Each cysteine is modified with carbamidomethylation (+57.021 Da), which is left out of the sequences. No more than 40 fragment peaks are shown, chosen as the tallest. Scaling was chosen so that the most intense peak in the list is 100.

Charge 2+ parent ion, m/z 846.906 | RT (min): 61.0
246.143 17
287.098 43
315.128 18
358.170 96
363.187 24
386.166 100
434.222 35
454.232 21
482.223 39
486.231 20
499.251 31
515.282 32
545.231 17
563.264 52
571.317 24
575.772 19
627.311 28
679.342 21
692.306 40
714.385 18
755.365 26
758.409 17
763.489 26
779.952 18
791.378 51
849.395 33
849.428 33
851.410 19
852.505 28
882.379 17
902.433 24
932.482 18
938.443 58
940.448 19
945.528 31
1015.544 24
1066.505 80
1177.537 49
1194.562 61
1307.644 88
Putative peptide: GDNVLQQFVEEAESK
Confidence: confident, 99%
Mods: none | Formula: C72H113N19O28 | Explained intensity: 65% | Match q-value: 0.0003 | Measured neutral mass: 1691.797 Da | Stretches of unproven order: G1-N3, E13-K15
Explained peaks: 287.098 = b3, 358.170 = a4, 363.187 = y3, 386.166 = b4, 434.222 = y4, 482.223 = b5-NH3, 499.251 = b5, 563.264 = y5, 627.311 = b6, 692.306 = y6, 755.365 = b7, 791.378 = y7, 902.433 = b8, 938.443 = y8, 1066.505 = y9, 1177.537 = y10-NH3, 1194.562 = y10, 1307.644 = y11

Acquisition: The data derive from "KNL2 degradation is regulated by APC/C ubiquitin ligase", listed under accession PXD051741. Biological source: Arabidopsis thaliana. Sample conditions: extract: IgG bead affinity purification, in-gel tryptic digest. Digestion: trypsin. Acquisition instrument: maXis.